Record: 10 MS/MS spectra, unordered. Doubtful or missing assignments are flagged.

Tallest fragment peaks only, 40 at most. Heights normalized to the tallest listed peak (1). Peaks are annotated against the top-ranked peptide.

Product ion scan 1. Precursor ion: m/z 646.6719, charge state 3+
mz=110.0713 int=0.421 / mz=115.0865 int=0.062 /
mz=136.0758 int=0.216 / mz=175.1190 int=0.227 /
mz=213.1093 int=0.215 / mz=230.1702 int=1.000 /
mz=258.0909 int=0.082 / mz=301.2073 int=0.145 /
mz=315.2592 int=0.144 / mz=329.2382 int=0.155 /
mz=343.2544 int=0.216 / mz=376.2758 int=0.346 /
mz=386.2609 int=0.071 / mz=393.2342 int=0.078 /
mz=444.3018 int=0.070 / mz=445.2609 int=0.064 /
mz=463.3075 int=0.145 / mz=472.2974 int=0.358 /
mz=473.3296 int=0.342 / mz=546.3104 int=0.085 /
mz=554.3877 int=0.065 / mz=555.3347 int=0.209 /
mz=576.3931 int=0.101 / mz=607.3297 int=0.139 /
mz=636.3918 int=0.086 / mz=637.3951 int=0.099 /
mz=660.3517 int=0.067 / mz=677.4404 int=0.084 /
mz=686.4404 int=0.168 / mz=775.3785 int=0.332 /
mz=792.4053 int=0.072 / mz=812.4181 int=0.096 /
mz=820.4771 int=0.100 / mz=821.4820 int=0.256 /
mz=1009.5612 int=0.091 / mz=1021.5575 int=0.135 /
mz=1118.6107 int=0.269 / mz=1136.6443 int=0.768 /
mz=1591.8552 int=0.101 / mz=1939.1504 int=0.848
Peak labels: none
Top hit: no confident match

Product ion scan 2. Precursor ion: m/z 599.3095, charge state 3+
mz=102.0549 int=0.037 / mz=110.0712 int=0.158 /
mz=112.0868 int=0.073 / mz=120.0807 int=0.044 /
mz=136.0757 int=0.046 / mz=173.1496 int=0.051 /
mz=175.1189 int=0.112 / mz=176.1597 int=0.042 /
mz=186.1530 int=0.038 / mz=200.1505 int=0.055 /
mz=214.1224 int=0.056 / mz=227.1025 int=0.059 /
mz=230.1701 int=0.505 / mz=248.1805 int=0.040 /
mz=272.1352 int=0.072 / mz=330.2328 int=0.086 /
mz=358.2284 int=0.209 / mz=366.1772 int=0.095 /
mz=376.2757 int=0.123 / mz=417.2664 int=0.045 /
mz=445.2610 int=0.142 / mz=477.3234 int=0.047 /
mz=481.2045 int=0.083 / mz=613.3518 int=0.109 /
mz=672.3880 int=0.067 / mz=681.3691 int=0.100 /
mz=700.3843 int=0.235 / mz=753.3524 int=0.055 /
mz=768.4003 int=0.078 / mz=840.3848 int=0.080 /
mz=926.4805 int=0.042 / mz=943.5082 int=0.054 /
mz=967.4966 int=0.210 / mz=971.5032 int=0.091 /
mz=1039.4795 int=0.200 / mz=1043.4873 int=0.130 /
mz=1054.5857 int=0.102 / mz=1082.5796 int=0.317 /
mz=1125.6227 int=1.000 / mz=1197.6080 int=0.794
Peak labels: none
Top hit: no reliable match

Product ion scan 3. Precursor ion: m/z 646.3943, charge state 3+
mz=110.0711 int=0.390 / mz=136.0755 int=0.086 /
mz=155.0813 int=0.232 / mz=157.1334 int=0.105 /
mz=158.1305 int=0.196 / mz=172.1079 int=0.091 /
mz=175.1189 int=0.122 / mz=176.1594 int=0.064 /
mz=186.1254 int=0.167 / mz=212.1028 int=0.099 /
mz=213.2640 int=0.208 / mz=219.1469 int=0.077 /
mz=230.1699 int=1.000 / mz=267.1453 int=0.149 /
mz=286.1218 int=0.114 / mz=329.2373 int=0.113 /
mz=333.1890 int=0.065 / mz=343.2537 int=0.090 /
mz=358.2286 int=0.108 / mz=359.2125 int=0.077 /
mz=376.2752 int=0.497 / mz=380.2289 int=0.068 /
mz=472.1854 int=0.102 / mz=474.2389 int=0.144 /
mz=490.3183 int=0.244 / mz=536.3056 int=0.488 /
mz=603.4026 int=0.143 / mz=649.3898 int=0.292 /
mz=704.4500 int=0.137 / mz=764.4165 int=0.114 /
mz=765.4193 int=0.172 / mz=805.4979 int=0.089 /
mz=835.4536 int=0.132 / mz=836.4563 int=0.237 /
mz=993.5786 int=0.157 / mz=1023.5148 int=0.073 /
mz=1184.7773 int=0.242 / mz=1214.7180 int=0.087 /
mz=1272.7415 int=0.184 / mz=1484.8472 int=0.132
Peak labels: 230.1699 (cleaved tag), 376.2752 (y1+), 490.3183 (y2+), 993.5786 (y7+), 603.4026 (y3+), 704.4500 (y4+), 805.4979 (y5+)
Top hit: (+229.16)-TQK(+229.16)QSTTTLNK(+229.16)
Match confidence: 0.95
Cleavages seen: 6 of 10
From protein: Shugoshin 2 (SGO2, Q562F6)
Order taken from the database: T1-Q4, S5-T6

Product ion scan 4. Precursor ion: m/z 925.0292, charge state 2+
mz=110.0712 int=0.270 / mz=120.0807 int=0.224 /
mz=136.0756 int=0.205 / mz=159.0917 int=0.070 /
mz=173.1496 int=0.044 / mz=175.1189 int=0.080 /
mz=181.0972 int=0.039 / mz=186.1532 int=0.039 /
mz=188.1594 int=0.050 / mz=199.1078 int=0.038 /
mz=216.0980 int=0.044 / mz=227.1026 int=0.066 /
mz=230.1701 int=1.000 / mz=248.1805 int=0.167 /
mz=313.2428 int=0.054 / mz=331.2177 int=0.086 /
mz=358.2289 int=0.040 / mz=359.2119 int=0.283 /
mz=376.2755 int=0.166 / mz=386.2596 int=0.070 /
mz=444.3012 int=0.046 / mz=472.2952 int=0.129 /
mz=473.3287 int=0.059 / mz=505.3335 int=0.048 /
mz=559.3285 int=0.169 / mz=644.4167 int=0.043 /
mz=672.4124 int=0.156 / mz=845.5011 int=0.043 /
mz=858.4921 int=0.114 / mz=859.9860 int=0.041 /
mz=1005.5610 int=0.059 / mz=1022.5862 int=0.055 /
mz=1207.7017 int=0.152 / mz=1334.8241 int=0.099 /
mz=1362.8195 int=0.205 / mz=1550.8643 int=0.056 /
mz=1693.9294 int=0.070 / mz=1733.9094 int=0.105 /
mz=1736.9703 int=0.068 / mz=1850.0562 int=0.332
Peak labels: none
Top hit: not identified

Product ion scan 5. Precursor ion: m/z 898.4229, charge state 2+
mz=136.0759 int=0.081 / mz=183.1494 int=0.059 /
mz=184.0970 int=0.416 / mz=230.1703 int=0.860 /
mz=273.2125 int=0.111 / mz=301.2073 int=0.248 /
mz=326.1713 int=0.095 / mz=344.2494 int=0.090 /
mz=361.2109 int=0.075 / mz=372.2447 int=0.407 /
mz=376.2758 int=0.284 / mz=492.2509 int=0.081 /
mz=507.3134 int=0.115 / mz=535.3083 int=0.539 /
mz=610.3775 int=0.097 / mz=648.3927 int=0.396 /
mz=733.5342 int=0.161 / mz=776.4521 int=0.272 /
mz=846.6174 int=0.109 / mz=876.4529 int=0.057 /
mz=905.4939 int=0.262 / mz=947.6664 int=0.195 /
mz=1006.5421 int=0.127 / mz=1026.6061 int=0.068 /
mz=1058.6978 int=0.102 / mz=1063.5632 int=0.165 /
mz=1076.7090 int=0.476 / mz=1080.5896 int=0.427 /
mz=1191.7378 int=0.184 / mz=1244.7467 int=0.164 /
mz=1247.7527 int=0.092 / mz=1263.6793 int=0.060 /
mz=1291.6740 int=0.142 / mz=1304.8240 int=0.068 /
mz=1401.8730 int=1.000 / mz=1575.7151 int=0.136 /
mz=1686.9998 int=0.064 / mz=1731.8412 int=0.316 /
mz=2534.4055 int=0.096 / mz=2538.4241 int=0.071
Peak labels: 230.1703 (cleaved tag), 492.2509 (b2+), 136.0759 (Imm-Y), 361.2109 (b1+), 876.4529 (b6+)
Top hit: (+229.16)-MMIAEAYQSM(+15.99)YGR
Match confidence: 0.90
Cleavages seen: 3 of 12
From protein: Annexin A10 (ANXA10, Q9UJ72)
Order taken from the database: I3-A6, Y7-R13

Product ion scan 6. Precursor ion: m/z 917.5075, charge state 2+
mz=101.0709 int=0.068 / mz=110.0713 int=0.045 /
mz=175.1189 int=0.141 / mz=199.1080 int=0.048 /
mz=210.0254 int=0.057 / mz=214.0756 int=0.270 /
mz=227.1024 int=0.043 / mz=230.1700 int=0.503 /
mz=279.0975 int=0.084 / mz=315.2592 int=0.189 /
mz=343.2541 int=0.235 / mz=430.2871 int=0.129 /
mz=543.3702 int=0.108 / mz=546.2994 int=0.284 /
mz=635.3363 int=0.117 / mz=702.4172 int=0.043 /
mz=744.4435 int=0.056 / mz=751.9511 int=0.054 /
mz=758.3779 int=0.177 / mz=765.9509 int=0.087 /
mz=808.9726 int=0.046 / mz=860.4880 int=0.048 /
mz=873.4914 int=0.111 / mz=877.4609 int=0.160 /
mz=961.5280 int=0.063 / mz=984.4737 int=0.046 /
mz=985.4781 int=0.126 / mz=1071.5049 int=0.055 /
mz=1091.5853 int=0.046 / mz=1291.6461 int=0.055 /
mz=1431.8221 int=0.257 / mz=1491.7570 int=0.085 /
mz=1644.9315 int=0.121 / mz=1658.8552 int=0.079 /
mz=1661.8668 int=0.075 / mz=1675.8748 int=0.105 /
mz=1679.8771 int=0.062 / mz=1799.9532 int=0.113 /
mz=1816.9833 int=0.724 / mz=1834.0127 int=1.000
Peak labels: 1834.0127 (parent+), 230.1700 (cleaved tag), 1431.8221 (b9+), 343.2541 (b1+), 315.2592 (a1+), 430.2871 (b2+), 1644.9315 (b11+), 873.4914 (b6+), 543.3702 (b3+), 765.9509 (b10++), 1491.7570 (y12+), 961.5280 (y7+), 744.4435 (b5+), 1291.6461 (y10+)
Top hit: (+229.16)-ISLSNESNK(+229.16)VNGN
Match confidence: 0.99
Cleavages seen: 8 of 12
From protein: Glycogen phosphorylase, liver form (PYGL, P06737)
Order taken from the database: S4-N5, S7-K9, G12-N13

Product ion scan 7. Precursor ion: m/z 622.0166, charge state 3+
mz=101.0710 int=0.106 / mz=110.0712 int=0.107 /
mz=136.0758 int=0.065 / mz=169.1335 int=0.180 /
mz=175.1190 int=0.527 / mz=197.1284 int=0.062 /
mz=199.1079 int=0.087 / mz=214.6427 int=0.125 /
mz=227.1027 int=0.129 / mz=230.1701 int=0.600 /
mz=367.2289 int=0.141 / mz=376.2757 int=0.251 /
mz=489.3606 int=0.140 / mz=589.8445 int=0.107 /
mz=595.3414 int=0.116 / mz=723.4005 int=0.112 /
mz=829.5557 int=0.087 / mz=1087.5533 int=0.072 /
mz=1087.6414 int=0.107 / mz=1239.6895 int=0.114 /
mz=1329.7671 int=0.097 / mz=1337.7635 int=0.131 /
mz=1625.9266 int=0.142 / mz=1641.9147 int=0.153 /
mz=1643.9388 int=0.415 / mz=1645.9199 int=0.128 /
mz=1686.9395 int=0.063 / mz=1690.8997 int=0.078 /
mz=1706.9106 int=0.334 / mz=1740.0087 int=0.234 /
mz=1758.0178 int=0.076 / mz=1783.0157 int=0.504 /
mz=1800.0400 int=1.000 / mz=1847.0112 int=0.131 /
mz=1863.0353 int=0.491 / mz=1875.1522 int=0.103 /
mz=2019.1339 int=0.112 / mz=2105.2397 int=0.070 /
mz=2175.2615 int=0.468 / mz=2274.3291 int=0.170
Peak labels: 230.1701 (cleaved tag), 175.1190 (y1+), 1625.9266 (b10-CH4SO+), 1087.6414 (b5+), 1329.7671 (b7+), 829.5557 (b3+)
Top hit: (+229.16)-K(+229.16)LEEELEGM(+15.99)RR
Match confidence: 0.90
Cleavages seen: 4 of 10
From protein: Desmoplakin (DSP, P15924)
Order taken from the database: K1-E3, L6-E7, G8-R10

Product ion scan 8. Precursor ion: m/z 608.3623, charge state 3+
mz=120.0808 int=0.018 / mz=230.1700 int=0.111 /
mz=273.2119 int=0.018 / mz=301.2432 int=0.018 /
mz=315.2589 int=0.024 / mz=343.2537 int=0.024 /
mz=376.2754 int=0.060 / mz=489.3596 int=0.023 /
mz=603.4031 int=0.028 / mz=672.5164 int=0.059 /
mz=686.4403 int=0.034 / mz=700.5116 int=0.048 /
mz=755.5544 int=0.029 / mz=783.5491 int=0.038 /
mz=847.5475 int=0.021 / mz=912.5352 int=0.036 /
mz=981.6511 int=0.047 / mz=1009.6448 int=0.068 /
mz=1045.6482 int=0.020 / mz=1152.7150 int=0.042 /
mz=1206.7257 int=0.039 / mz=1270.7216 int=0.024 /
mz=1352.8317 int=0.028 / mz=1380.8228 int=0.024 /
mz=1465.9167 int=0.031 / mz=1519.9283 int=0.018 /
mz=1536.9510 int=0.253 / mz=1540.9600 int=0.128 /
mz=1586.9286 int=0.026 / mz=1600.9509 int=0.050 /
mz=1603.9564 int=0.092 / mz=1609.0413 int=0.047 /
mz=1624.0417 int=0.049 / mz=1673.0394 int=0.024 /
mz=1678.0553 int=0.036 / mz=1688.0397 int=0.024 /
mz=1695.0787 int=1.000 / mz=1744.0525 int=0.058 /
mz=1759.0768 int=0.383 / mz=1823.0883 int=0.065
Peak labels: 230.1700 (cleaved tag), 1009.6448 (b5-CH4SO+), 376.2754 (y1+), 672.5164 (a2+), 700.5116 (b2+), 783.5491 (b3-CH4SO+), 912.5352 (y6-CH4SO+), 686.4403 (y4-CH4SO+), 603.4031 (y3+), 343.2537 (b1+), 315.2589 (a1+), 1270.7216 (b7-CH4SO+), 489.3596 (y2+), 847.5475 (b3+)
Top hit: (+229.16)-LK(+229.16)M(+15.99)PEM(+15.99)NIK(+229.16)
Match confidence: 0.90
Cleavages seen: 6 of 8
From protein: Neuroblast differentiation-associated protein AHNAK (AHNAK, Q09666)
Order taken from the database: P4-M6

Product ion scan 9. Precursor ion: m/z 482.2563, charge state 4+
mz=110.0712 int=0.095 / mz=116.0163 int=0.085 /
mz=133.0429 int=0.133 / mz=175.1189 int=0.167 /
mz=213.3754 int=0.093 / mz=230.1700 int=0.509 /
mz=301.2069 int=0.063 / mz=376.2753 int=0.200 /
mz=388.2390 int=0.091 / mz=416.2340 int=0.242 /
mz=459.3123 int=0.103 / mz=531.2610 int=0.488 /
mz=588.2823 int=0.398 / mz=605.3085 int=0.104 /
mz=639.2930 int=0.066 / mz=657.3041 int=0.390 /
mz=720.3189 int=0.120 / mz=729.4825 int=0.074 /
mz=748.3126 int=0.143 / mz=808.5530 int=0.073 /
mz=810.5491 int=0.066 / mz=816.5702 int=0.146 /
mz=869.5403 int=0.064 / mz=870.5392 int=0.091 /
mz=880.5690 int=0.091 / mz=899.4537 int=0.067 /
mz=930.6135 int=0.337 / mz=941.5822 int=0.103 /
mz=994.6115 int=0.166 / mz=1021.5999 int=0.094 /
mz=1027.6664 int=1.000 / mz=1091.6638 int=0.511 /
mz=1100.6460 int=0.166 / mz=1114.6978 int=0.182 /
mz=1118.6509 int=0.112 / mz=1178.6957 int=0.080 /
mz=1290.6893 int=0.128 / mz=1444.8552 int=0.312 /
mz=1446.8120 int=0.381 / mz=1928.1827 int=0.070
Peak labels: 1027.6664 (y5-CH4SO+), 1091.6638 (y5+), 230.1700 (cleaved tag), 531.2610 (b3+), 588.2823 (b4+), 930.6135 (y4-CH4SO+), 416.2340 (b2+), 376.2753 (y1+), 1114.6978 (y6-CH4SO+), 994.6115 (y4+), 816.5702 (y3-CH4SO+), 748.3126 (b5+), 133.0429 (Imm-C(cam)), 720.3189 (a5+), 459.3123 (y2-CH4SO+), 880.5690 (y3+), 388.2390 (a2+), 1178.6957 (y6+), 301.2069 (b1+)
Top hit: (+229.16)-ADDGC(+57.02)SPNK(+229.16)M(+15.99)K(+229.16)
Match confidence: 0.99
Cleavages seen: 9 of 10
From protein: Ly6/PLAUR domain-containing protein 3 (LYPD3, O95274)
Order taken from the database: K9-M10

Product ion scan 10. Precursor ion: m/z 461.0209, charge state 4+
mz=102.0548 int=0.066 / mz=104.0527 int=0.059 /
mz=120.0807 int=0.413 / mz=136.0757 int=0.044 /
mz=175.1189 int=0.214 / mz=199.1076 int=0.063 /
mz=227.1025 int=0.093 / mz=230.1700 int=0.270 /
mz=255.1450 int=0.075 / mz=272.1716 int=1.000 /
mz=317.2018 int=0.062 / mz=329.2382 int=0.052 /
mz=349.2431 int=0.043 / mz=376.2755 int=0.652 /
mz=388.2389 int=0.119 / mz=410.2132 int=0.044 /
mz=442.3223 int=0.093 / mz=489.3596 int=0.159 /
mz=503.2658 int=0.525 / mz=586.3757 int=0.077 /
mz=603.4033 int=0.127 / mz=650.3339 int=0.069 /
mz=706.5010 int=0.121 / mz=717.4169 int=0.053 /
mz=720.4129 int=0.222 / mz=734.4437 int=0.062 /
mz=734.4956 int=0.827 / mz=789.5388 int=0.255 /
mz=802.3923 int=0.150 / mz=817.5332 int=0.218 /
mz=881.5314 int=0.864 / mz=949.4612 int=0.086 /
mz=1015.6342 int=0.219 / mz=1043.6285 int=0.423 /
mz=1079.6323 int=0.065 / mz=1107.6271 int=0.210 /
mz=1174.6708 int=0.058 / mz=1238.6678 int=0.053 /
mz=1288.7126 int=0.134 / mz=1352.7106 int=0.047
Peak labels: 881.5314 (b3+), 734.4956 (b2+), 376.2755 (y1+), 1043.6285 (b5-CH4SO+), 120.0807 (Imm-F), 230.1700 (cleaved tag), 817.5332 (b3-CH4SO+), 1107.6271 (b5+), 489.3596 (y2+), 1288.7126 (b7-CH4SO+), 603.4033 (y3+), 706.5010 (a2+), 227.1025 (int. PE), 586.3757 (y3-NH3+), 102.0548 (Imm-E), 1079.6323 (a5+), 199.1076 (int. PE-CO), 734.4437 (y4+), 104.0527 (Imm-M), 1174.6708 (b6-CH4SO+), 1238.6678 (b6+), 717.4169 (y4-NH3+), 1352.7106 (b7+), 349.2431 (a1+)
Top hit: (+229.16)-FK(+229.16)M(+15.99)PEMNIK(+229.16)
Match confidence: 0.99
Cleavages seen: 6 of 8
From protein: Neuroblast differentiation-associated protein AHNAK (AHNAK, Q09666)
Order taken from the database: F1-K2, P4-E5

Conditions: The sample was sourced from Homo sapiens. Enzymatic digestion was performed using trypsin. Measured on Q Exactive HF-X. Where isotope peaks gave a fragment's charge, it was converted to its singly charged m/z.